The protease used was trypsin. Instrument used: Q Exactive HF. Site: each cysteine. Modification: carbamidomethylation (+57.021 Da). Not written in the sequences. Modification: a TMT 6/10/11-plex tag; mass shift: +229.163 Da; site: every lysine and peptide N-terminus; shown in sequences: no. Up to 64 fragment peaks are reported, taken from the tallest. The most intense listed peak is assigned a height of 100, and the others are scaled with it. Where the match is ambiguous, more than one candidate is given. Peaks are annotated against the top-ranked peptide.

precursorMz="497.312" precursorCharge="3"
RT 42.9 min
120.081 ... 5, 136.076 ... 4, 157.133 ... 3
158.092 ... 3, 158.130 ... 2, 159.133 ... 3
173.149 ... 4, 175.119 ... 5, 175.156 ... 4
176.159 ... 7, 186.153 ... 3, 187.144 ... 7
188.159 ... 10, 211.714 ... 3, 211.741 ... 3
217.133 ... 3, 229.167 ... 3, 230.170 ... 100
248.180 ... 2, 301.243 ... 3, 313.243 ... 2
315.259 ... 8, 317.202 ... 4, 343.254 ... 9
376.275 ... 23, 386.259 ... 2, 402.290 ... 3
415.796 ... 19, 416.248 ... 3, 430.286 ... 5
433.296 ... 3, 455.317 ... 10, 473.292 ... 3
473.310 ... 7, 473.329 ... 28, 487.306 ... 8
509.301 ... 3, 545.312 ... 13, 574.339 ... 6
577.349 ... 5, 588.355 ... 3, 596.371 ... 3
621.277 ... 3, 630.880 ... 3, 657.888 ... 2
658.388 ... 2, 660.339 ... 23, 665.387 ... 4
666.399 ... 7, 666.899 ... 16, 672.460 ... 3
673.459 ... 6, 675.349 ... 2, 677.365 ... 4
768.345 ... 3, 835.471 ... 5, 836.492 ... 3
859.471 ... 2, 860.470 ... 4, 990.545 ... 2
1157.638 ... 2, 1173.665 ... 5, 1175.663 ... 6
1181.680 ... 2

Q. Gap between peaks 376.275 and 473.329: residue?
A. A residue mass of 97.053, that of proline (P), matches the observed gap of 97.054.

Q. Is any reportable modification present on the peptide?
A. Modifications to report: none.

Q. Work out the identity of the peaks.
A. 376.28 = y1, 473.33 = y2, 415.80 = y3^2+, 473.31 = y4^2+, 574.34 = y6^2+, 343.25 = b1, 430.29 = b2, 545.31 = b3, 660.34 = b4, 509.30 = b5^2+, 455.32 = y2-H2O, 315.26 = a1, 402.29 = a2, 675.35 = SDDK internal, 230.17 = cleaved tag

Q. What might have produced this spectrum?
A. LSDDKPK
Posterior probability: 0.99

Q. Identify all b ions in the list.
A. b1, b2, b3, b4 and b5.

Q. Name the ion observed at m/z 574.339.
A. The peak at m/z 574.339 belongs to y6^2+, i.e. the last 6 residues (SDDKPK), charge 2+.